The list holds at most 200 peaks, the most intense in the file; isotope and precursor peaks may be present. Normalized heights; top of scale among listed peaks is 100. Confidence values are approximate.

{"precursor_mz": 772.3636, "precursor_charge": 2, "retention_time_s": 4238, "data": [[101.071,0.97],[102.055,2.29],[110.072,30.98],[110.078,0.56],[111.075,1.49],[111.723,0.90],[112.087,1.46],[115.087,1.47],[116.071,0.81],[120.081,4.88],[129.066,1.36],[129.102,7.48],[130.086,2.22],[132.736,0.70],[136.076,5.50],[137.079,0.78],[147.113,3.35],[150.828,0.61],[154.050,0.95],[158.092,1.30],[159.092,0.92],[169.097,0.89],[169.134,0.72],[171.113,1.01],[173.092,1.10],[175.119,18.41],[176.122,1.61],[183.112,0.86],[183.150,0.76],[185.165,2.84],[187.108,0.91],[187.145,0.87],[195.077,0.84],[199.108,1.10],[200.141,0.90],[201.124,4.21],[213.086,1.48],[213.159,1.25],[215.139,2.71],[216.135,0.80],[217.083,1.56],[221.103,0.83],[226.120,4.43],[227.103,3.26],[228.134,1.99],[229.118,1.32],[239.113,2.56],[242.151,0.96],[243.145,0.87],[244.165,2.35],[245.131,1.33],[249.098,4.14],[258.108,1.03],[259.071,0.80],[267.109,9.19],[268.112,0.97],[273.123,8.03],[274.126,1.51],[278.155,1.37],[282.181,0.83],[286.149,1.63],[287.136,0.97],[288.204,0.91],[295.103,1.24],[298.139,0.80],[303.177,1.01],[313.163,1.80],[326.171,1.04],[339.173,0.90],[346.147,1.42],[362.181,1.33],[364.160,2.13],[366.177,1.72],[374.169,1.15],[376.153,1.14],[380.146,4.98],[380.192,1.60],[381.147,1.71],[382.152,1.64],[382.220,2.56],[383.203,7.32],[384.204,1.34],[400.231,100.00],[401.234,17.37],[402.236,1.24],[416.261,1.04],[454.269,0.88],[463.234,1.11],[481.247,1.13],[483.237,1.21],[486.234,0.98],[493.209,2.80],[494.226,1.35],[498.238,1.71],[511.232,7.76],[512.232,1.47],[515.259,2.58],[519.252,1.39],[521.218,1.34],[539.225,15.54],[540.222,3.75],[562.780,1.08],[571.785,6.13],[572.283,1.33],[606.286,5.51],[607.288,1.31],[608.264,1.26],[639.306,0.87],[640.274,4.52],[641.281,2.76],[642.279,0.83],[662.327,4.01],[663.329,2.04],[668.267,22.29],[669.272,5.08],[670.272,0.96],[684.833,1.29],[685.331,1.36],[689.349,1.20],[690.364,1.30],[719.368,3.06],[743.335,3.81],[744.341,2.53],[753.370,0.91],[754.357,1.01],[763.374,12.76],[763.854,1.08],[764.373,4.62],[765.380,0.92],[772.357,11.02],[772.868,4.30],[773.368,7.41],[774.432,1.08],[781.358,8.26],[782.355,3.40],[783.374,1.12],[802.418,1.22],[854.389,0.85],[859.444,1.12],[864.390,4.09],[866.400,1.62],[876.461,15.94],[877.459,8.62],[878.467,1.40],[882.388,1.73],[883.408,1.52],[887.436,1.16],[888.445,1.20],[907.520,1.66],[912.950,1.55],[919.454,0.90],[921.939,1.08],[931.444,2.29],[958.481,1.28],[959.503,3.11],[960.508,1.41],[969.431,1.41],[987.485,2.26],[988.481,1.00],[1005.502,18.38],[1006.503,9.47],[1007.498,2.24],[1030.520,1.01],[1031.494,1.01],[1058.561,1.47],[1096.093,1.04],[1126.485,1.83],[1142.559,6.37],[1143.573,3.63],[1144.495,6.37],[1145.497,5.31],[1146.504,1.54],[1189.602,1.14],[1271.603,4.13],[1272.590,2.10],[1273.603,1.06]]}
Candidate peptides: {"(fo)-FPEHELTFDPQR": "good, 85%"}
Modified residues: formylation on the N-terminus | Molecular formula: C70H98N18O22 | Explained intensity: 72% | Cleavages seen: 11 of 11 | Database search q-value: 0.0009 | Protein: Hypoxia up-regulated protein 1 (HYOU1, Q9Y4L1) | Measured neutral mass: 1542.713 Da | Residues whose order the peaks leave open: none
Labelled peaks: 101.07 is imm Q, 102.06 is imm E, 110.07 is imm H, 111.08 is imm H M+1, 112.09 is imm R-NH3, 120.08 is imm F, 158.09 is y1-NH3, 175.12 is y1, 176.12 is y1 M+1, 187.15 is int LT-CO, 199.11 is int PE-CO, 213.09 is int DP, 215.14 is int LT, 226.12 is int PQ, 227.10 is int PE, 239.11 is int EH-CO, 245.13 is a2, 249.10 is int EH-H2O, 267.11 is int EH, 268.11 is int EH M+1, 273.12 is b2, 274.13 is b2 M+1, 286.15 is y2-NH3, 303.18 is y2, 362.18 is int HEL-H2O, 364.16 is int PEH, 374.17 is a3, 380.19 is int HEL, 382.22 is y3-H2O, 383.20 is y3-NH3, 384.20 is y3-NH3 M+1, 400.23 is y3, 401.23 is y3 M+1, 402.24 is y3 M+2, 511.23 is a4, 512.23 is a4 M+1, 515.26 is y4, 521.22 is b4-H2O, 539.23 is b4, 562.78 is y9-H2O++, 571.79 is y9++, 572.28 is y9++ M+1, 606.29 is int PEHEL, 607.29 is int PEHEL M+1, 640.27 is a5, 641.28 is a5 M+1, 642.28 is a5 M+2, 662.33 is y5, 663.33 is y5 M+1, 668.27 is b5, 669.27 is b5 M+1, 670.27 is b5 M+2, 684.83 is y11++, 685.33 is y11++ M+1, 763.37 is y6, 763.85 is precursor-NH3++, 764.37 is y6 M+1, 765.38 is y6 M+2, 781.36 is b6, 782.36 is b6 M+1, 864.39 is b7-H2O, 876.46 is y7, 877.46 is y7 M+1, 878.47 is y7 M+2, 987.49 is y8-H2O, 988.48 is y8-H2O M+1, 1005.50 is y8, 1006.50 is y8 M+1, 1007.50 is y8 M+2, 1126.49 is b9-H2O, 1142.56 is y9, 1144.50 is b9, 1145.50 is b9 M+1, 1146.50 is b9 M+2, 1271.60 is y10

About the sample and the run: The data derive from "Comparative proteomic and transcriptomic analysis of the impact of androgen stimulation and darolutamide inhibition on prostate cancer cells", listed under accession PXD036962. Sample from Homo sapiens. Androgen-sensitive VCaP prostate cancer cells were stimulated with the synthetic androgen R1881 and treated with the AR antagonist darolutamide, and profiled by label-free proteomics at two time points. The study compares protein responses with transcript responses to androgen stimulation and AR inhibition. Experimental condition: strain: VCaP; material: prostate cancer cell line. The peptides result from digestion with trypsin. Fragmentation by HCD; spectra measured on Q Exactive Plus.